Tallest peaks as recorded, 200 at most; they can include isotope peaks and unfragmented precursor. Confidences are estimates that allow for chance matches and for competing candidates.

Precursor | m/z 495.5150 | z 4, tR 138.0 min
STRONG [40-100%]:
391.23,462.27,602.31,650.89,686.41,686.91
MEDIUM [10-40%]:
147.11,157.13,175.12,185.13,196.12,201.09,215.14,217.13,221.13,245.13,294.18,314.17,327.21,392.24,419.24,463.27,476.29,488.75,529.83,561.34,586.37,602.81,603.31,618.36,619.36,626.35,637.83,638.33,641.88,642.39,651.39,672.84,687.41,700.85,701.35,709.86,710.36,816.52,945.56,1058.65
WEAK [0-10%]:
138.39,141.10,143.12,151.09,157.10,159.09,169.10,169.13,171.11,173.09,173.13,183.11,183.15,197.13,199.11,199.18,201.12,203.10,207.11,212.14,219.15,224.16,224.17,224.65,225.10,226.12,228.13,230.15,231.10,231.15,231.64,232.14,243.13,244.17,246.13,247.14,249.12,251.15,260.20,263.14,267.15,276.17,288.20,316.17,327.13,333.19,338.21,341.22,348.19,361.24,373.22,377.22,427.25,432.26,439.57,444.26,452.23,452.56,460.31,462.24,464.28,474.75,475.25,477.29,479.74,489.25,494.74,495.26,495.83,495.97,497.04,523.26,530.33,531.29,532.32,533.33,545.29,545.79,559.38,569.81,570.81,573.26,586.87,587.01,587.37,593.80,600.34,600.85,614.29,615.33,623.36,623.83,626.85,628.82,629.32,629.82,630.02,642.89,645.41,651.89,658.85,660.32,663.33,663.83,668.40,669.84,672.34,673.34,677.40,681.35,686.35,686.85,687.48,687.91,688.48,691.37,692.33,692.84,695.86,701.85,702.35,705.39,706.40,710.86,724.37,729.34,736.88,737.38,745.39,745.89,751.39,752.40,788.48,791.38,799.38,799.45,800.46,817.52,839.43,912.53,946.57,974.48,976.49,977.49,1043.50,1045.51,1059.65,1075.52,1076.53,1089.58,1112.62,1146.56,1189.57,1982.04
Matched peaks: 147.11 y1, 294.18 y2, 391.23 y3, 196.12 y3^2+, 462.27 y4, 231.64 y4^2+, 561.34 y5, 618.36 y6, 705.39 y7, 570.81 y11^2+, 230.15 b2, 377.22 b3, 476.29 b4, 623.36 b5, 752.40 b6, 839.43 b7, 976.49 b8, 488.75 b8^2+, 1089.58 b9, 545.29 b9^2+, 602.31 b10^2+, 637.83 b11^2+, 681.35 b12^2+, 709.86 b13^2+, 276.17 y2-H2O, 373.22 y3-H2O, 444.26 y4-H2O, 669.84 y13-H2O^2+, 212.14 b2-H2O, 479.74 b8-H2O^2+, 593.80 b10-NH3^2+, 628.82 b11-H2O^2+, 629.32 b11-NH3^2+, 672.34 b12-H2O^2+, 700.85 b13-H2O^2+, 141.10 int AP-CO, 143.12 int VA-CO, 157.10 int GV, 169.10 int AP, 171.11 int VA, 217.13 int PF-CO, 219.15 int FV-CO, 221.13 int TF-CO, 225.10 int SH, 228.13 int LN, 245.13 int PF, 247.14 int FV, 249.12 int TF, 251.15 int HL, 316.17 int APF, 348.19 int TFV, 452.23 int SHLN, 495.26 int TFVF, 232.14 y4^2+ iso1, 246.13 int PF iso1, 392.24 y3 iso1, 463.27 y4 iso1, 464.28 y4 iso2, 477.29 b4 iso1, 489.25 b8^2+ iso1, 545.79 b9^2+ iso1, 602.81 b10^2+ iso1, 603.31 b10^2+ iso2, 619.36 y6 iso1, 629.82 b11-NH3^2+ iso1, 638.33 b11^2+ iso1, 672.84 b12-H2O^2+ iso1, 673.34 b12-H2O^2+ iso2, 701.35 b13-H2O^2+ iso1, 701.85 b13-H2O^2+ iso2, 702.35 b13-H2O^2+ iso3, 706.40 y7 iso1, 710.36 b13^2+ iso1, 710.86 b13^2+ iso2, 977.49 b8 iso1
Sequence: KTFVFESHLNASGVAPFK
Probability: 0.99
Next best: none in contention
Mods: none
Monoisotopic mass: 1978.0312 Da
Matched intensity: 52%
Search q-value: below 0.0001
Protein match: TEP1-F (Tep4, M9PDR0)
Protein positions: 445-462
Protein's organism: Drosophila melanogaster
Stretches of unproven order: K1-T2

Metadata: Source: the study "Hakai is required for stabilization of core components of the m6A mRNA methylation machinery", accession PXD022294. The sample derives from Drosophila melanogaster. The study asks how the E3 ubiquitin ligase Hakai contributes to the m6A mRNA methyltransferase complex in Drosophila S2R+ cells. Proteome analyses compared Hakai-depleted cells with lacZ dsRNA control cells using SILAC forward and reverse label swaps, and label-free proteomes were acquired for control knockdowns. The sample: strain: S2R+; material: cells; genotype: control knockdown (lacZ dsRNA). Enzyme: trypsin. Note that the data were acquired on Q Exactive Plus with HCD fragmentation.